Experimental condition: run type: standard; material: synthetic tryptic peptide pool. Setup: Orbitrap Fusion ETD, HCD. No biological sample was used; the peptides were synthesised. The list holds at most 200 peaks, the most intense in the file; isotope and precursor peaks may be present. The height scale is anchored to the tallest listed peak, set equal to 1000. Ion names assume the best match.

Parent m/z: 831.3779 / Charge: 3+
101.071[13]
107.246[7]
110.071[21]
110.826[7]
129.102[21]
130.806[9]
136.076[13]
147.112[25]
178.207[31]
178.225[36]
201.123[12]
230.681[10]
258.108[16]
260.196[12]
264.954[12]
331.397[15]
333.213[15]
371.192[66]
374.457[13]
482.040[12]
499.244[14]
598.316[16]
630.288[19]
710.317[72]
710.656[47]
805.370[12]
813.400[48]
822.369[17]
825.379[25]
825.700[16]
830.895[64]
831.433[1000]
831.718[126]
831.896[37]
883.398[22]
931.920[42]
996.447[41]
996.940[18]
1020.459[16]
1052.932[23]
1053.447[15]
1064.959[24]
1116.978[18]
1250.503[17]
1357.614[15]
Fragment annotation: y18^3+ (710.32) | y18^3+ 13C (710.66) | y16^2+ (931.92) | y17^2+ (996.45) | y1 (147.11) | prec-18^3+ (825.38) | y18^2+ (1064.96) | b18^2+ (1052.93) | y7 (883.40) | H immonium (110.07) | y1-18 (129.10) | b5 (630.29) | y17^2+ 13C (996.94) | b19^2+ (1116.98) | y10 (1250.50) | prec-17^3+ (825.70) | y8 (1020.46) | b18^2+ 13C (1053.45) | b12 (1357.61) | b9-18^2+ (499.24) | Q immonium (101.07) | Y immonium (136.08) | internal SI (201.12) | b14^2+ (805.37) | y2 (260.20)
Top candidate: YSIHEGQTVQVDDHYC[+57.0215]GDQLK
Chance of being right: 99%
Could also be: none in contention
Modified residues: carbamidomethylation on C16 | Molecular formula: C106H158N30O38S | Calculated monoisotopic mass: 2491.1074 Da | Share of listed intensity explained: 27% | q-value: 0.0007 | Precursor neutral mass: 2491.112 Da | Residues whose order the peaks leave open: Y1-I3, G6-V11, Y15-D18